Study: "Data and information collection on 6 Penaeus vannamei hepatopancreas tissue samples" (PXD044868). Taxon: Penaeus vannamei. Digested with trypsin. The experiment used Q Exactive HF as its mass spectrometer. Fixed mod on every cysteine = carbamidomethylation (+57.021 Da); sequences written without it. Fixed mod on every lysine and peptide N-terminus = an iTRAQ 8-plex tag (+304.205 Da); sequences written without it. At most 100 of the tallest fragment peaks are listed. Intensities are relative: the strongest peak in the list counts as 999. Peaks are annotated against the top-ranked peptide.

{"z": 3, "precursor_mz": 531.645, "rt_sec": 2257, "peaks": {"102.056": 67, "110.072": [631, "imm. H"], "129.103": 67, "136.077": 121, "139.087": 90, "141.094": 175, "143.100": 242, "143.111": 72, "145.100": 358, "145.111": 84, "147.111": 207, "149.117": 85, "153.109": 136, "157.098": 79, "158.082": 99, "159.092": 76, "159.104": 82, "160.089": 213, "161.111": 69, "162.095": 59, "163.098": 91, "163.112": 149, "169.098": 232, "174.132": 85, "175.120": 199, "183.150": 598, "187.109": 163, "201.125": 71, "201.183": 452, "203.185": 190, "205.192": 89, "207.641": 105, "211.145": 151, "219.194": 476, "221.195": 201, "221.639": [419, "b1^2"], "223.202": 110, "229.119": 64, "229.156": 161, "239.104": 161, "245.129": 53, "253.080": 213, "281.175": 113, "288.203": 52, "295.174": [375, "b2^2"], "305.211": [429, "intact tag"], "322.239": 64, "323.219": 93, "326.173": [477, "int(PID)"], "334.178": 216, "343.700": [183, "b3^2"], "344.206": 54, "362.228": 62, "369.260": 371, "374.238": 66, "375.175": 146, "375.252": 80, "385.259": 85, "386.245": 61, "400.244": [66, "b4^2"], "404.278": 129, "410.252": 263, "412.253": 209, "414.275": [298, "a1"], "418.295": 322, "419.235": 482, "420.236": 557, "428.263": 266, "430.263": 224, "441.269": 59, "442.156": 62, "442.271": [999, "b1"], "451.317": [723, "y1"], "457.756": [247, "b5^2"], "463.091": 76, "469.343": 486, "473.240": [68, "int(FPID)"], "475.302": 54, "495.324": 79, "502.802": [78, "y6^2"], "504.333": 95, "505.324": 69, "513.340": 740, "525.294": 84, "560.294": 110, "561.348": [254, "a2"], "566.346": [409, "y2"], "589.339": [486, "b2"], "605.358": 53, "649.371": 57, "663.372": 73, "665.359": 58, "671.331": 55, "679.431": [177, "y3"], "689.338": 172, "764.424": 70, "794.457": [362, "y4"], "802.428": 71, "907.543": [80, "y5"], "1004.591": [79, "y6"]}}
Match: HFPIDIDK
Match probability: 0.99
Modifications: only the fixed ones | Theoretical neutral mass: 1591.9184 Da | Matched intensity: 35% | Backbone bonds with an ion: 7 of 7 | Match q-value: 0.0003 | Protein's organism: Penaeus vannamei | Measured neutral mass: 1591.913 Da